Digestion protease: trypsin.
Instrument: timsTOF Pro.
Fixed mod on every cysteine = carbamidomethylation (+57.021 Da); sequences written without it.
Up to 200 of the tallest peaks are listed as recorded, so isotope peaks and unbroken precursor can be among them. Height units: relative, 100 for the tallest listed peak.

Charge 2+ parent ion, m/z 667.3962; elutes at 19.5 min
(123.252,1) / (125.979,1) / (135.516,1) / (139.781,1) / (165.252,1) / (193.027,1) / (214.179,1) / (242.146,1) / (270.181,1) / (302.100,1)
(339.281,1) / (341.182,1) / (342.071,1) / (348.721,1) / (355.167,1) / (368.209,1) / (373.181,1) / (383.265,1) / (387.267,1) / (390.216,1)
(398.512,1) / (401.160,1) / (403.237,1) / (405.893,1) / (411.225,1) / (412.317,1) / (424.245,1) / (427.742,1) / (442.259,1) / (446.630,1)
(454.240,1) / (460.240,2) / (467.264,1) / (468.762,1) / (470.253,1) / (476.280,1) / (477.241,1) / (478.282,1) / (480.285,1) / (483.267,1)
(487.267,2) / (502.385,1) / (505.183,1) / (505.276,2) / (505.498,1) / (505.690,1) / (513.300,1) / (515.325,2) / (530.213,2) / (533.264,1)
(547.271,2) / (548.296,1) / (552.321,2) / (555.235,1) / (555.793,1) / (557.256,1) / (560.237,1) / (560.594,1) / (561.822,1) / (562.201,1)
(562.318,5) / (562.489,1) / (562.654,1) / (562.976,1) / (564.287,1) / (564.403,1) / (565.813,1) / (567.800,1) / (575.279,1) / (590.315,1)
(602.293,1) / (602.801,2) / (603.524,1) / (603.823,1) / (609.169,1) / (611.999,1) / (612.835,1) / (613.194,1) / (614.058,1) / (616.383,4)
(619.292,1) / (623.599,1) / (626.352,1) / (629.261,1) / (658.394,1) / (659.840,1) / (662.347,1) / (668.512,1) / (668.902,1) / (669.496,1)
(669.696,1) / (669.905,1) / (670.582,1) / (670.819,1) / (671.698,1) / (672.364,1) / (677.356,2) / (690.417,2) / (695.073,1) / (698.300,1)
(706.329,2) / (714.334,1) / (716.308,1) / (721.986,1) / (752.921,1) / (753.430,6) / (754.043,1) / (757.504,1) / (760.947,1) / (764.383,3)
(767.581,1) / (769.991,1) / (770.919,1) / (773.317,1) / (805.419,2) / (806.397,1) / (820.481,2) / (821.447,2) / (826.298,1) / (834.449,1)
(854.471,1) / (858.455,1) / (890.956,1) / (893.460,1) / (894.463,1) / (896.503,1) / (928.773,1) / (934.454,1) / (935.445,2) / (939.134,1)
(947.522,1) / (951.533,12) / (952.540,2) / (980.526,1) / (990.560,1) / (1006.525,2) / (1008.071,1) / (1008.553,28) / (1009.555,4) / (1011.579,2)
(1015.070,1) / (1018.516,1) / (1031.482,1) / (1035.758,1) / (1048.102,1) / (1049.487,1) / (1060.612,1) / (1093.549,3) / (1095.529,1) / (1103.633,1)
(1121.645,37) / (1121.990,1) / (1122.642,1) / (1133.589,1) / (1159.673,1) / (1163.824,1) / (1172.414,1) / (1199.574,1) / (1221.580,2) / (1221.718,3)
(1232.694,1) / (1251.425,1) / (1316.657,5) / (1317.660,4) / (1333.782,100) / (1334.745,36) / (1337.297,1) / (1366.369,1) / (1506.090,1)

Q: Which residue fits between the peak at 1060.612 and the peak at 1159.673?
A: The gap comes to 99.061. The residue that fits is valine (V), residue mass 99.068.

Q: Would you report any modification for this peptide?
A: The answer is no.

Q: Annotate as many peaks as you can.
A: 387.267 [y3], 515.325 [y4], 616.383 [y5], 753.430 [y6], 854.471 [y7], 427.742 [y7++], 951.533 [y8], 1008.553 [y9], 1121.645 [y10], 383.265 [b4], 947.522 [b9], 1060.612 [b10], 1159.673 [b11], 368.209 [y6-H2O++], 467.264 [y8-H2O++], 990.560 [y9-H2O], 1103.633 [y10-H2O], 552.321 [y10-H2O++], 658.394 [prec-H2O++], 1333.782 [prec], 270.181 [int VIG], 952.540 [y8 13C], 1009.555 [y9 13C], 1122.642 [y10 13C]

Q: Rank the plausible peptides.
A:
1. IVIGPTHTQLVR | near certain

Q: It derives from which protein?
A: AAA+ ATPase domain-containing protein (PDIGIT_LOCUS3555, A0A9W4XG69), residues 89 to 100.